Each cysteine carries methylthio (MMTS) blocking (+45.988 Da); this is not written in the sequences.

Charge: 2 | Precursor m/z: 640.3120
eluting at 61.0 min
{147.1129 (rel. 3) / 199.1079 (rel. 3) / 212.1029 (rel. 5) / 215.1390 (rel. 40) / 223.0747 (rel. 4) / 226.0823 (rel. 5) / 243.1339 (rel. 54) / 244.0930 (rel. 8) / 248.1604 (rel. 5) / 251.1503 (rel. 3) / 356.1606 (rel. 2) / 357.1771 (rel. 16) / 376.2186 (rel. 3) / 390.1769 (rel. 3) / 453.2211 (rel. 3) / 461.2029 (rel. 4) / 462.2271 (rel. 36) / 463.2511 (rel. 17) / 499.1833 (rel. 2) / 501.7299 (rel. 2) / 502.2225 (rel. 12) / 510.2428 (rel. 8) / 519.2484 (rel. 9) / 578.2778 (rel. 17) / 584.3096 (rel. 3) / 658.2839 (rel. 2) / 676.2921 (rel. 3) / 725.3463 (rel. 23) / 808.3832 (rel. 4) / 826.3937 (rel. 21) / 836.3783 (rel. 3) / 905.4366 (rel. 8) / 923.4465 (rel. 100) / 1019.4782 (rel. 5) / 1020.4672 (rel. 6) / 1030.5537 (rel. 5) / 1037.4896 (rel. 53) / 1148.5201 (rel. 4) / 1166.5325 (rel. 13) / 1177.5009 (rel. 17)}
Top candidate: IENPTFDSQTK (99%)
Modifications: none
Elemental formula: C55H86N14O21
Explained intensity: 89%
Precursor neutral mass: 1278.609 Da
Specificity: one end was not made by the enzyme
Residues the ladder does not order: none
What each peak is:
147.1129  y1
199.1079  internal-PT
212.1029  internal-NP
215.1390  a2
226.0823  internal-EN-H2O
243.1339  b2
244.0930  internal-EN
248.1604  y2
357.1771  b3
376.2186  y3
453.2211  y8-H2O++
461.2029  internal-PTFD
462.2271  y8++
463.2511  y4
510.2428  y9-H2O++
519.2484  y9++
578.2778  y5
676.2921  internal-PTFDSQ
725.3463  y6
808.3832  y7-H2O
826.3937  y7
905.4366  y8-H2O
923.4465  y8
1019.4782  y9-H2O
1020.4672  y9-NH3
1037.4896  y9
1148.5201  y10-H2O
1166.5325  y10

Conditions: The sample is from Mus musculus. Recorded for this sample: strain: TSGFP trophoblast stem cell line; material: trophoblast stem cells; genotype: Tbl1x-3xFlag overexpression; treatment: PD0325901; dose: 3 µM; extract: anti-FLAG co-immunoprecipitation of nuclear extract, on-bead digest; method: Orbitrap Fusion Lumos. The digest was prepared with trypsin. Fragmentation technique: HCD.